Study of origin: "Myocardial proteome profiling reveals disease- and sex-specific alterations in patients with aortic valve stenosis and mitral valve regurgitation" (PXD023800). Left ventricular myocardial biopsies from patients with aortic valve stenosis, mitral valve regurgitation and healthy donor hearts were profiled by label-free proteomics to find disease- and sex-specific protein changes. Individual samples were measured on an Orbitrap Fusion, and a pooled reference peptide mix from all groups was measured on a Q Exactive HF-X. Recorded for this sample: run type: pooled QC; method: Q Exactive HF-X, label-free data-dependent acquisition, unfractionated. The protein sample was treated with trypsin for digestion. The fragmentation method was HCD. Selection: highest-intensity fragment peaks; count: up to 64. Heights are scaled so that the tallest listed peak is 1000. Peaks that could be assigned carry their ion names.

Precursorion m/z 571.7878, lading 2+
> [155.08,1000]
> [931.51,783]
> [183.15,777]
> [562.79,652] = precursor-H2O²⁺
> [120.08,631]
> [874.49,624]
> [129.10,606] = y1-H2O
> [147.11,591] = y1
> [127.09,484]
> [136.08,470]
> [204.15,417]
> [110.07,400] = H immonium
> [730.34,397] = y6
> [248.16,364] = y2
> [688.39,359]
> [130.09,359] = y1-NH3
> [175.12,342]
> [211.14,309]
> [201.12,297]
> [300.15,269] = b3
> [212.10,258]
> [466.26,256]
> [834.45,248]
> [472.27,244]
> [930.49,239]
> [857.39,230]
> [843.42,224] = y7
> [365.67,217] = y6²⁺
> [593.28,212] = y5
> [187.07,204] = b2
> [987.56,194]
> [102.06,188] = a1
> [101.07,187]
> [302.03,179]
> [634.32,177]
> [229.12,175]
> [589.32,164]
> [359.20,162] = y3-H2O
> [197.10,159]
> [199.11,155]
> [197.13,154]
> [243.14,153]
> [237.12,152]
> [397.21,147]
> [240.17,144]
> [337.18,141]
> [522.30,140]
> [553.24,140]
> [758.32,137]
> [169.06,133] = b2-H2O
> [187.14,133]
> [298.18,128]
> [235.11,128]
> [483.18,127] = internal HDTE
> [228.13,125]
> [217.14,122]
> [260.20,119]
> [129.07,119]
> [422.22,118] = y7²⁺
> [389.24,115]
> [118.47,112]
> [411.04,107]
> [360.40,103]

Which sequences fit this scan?
1) EGIIHDTETK: confident

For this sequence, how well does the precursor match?
Error -0.4 ppm vs. calculated m/z 571.7880.

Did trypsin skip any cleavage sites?
Zero missed sites.

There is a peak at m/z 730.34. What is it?
The peak at m/z 730.34 belongs to y6, i.e. the last 6 residues (HDTETK), charge 1+.